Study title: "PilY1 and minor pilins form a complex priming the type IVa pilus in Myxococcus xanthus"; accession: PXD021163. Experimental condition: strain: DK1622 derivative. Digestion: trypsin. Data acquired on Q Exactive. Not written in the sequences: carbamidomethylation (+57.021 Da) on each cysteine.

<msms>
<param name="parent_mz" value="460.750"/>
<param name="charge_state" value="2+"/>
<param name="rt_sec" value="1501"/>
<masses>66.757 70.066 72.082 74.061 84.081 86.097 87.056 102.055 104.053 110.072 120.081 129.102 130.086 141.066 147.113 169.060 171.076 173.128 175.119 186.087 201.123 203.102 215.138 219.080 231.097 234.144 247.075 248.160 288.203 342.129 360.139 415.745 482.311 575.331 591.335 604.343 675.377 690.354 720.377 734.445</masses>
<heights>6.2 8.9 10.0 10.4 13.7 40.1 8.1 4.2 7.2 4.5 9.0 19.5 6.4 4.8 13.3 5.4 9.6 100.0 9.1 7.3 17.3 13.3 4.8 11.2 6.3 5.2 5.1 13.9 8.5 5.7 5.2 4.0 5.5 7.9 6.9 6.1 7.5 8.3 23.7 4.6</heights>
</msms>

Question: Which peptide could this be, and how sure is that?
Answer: SLEETITK (almost certain)

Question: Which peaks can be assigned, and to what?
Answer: 147.11: y1 +K, 248.16: y2 +T, 591.34: y5 +ETI, 720.38: y6 +E, 201.12: b2 +SL, 129.10: y1-H2O, 130.09: y1-NH3, 173.13: a2, 203.10: internal ET-CO, 215.14: internal TI, 231.10: internal ET, 342.13: internal EET-H2O, 360.14: internal EET, 74.06: immonium T, 84.08: immonium K-NH3, 86.10: immonium L/I, 102.06: immonium E

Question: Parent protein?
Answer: Ribonuclease, Rne/Rng family (MXAN_5640, Q1D0P4), residues 581 to 588.

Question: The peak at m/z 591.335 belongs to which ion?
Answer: At m/z 591.335: y5, corresponding to the last 5 residues (ETITK), charge 1+.

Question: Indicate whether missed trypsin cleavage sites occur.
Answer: None present.